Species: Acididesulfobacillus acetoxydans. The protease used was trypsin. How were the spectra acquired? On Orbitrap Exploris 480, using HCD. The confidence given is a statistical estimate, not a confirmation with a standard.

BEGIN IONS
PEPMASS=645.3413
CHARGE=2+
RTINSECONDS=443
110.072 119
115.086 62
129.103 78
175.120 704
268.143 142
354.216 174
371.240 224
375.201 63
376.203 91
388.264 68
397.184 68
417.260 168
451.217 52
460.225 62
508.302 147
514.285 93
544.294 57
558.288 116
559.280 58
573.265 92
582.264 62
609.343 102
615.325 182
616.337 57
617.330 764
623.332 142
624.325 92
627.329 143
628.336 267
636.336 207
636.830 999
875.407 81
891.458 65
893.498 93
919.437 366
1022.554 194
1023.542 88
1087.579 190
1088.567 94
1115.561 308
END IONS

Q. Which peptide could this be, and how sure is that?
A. [-17.0265]-QREGNITHPVR
Confidence: 99%
Alternatives: -

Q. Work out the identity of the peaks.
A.
175.120  y1
371.240  y3
508.302  y4
609.343  y5
893.498  y8
1022.554  y9
268.143  b2
397.184  b3
919.437  b8
460.225  b8^2
1115.561  b10
558.288  b10^2
354.216  y3-17
451.217  b8-18^2
636.336  p-18^2
636.830  p-17^2
110.072  Imm-H

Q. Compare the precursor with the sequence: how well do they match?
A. m/z calculated: 645.3391. Resulting error: +3.4 ppm.

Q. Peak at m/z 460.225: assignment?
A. The peak at m/z 460.225 is the ion b8^2, which here means the first 8 residues (QREGNITH), charge 2+.